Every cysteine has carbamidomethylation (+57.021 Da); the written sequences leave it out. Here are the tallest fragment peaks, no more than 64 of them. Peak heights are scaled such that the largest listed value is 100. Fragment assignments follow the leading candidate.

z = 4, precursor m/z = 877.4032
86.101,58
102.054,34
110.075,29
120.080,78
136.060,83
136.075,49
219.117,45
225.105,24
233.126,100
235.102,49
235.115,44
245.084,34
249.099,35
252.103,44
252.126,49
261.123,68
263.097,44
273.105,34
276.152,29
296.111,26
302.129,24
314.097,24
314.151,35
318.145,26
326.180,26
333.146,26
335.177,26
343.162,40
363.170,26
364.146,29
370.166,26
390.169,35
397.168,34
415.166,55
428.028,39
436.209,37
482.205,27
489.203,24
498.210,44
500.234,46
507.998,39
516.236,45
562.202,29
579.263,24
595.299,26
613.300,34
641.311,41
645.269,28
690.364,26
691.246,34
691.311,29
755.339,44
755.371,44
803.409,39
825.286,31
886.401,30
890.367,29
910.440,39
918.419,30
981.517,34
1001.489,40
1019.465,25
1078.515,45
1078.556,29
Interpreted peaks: y2 +EK at 276.152, y7 at 910.440, y9 +PA at 1078.556, b2 +DF at 263.097, b5 +IQH at 641.311, b6 +N at 755.339, b7 +Y at 918.419, b8 +T at 1019.465, y3-NH3++ at 225.105, b15-NH3++ at 890.367, Imm-E at 102.054, Imm-F at 120.080, Imm-Y at 136.075
Sequences that fit:
- DFIQHNYTPYEGDESFLAEATPATTELW[Trp->Kynurenin]EK - outside chance, 35%

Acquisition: The biological material was derived from Escherichia coli. Sample details: extract: phosphopeptide enrichment. Cleaved with trypsin. The peptides were measured on TripleTOF 5600.